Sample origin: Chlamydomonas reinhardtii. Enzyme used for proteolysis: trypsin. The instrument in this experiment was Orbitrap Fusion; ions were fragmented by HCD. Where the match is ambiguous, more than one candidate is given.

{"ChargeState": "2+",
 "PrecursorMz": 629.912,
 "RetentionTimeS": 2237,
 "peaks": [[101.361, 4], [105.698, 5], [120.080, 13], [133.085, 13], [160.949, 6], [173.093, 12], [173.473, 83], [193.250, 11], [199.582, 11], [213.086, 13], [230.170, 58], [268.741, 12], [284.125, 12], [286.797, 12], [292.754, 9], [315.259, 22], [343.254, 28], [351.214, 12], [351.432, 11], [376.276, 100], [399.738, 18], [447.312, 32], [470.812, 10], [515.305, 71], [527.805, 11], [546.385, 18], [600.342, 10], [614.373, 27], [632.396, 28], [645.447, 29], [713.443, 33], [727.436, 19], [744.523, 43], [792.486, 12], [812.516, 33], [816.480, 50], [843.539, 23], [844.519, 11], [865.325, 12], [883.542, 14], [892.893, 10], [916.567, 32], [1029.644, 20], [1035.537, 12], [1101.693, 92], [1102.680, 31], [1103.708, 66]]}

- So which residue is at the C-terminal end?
  Residue: lysine (K).

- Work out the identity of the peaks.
  376.276 [y1] | 447.312 [y2] | 546.385 [y3] | 645.447 [y4] | 744.523 [y5] | 916.567 [y7] | 343.254 [b1] | 515.305 [b3] | 614.373 [b4] | 713.443 [b5] | 812.516 [b6] | 883.542 [b7] | 315.259 [a1] | 230.170 [cleaved tag]

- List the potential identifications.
  (+229.16)-LGDVVVAK(+229.16) - 0.99

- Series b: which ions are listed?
  b1, b3, b4, b5, b6 and b7.